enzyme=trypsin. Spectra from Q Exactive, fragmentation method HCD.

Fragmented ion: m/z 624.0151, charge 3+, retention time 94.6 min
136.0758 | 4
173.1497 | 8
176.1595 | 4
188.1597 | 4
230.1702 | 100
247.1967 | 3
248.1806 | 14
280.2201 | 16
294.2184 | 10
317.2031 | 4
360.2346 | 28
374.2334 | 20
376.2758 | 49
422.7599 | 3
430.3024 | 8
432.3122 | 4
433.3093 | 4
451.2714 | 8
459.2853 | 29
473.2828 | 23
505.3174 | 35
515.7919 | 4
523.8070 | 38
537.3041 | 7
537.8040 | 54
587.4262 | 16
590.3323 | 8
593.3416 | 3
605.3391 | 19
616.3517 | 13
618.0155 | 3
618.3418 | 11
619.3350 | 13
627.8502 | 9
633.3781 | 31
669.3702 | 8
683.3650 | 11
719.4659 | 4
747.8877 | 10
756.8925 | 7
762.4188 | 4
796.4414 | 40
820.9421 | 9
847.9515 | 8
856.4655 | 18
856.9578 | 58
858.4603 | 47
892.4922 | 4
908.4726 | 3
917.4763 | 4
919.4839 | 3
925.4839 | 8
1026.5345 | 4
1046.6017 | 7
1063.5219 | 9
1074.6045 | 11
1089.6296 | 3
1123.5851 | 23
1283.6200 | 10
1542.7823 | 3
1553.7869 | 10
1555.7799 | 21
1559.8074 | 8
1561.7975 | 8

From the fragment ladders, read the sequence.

Charge 3+ and m/z 624.0151 put the neutral mass of the precursor at 1869.023 Da.

Starting from water plus a proton (19.018), the y series reads from the C-terminus:
y1 376.2758: +357.2580 = K(+229.16)
y2 505.3174: +129.0416 = E
y3 633.3781: +128.0607 = Q
y4 796.4414: +163.0633 = Y
y5 925.4839: +129.0425 = E
y6 1026.5345: +101.0506 = T
y7 1123.5851: +97.0506 = P
y8 1283.6200: +160.0349 = C(+57.02)
Gap from the last y ion to MH+: 586.41 = K(+229.16) with the terminal +229.16

For the b series, read from the N-terminus and start from a proton (1.007):
b1 587.4262: +586.4189 = K(+229.16) with the terminal +229.16
b? 1074.6045: +487.1783 = a gap of unknown composition

matched_peptide = [TMT6plex]-K[TMT6plex]C[Carbamidomethyl]PTEYQEK[TMT6plex]; calculated_mass = 1869.027 Da.

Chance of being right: 99%
Peak identities: 376.2758 [y1] | 505.3174 [y2] | 633.3781 [y3] | 796.4414 [y4] | 925.4839 [y5] | 1026.5345 [y6] | 1123.5851 [y7] | 1283.6200 [y8] | 587.4262 [b1] | 294.2184 [b1^2] | 374.2334 [b2^2] | 422.7599 [b3^2] | 473.2828 [b4^2] | 1074.6045 [b5] | 537.8040 [b5^2] | 619.3350 [b6^2] | 683.3650 [b7^2] | 747.8877 [b8^2] | 616.3517 [y3-17] | 719.4659 [a2] | 1046.6017 [a5] | 618.0155 [p-18^3] | 618.3418 [p-17^3] | 136.0758 [immonium Y] | 230.1702 [intact tag]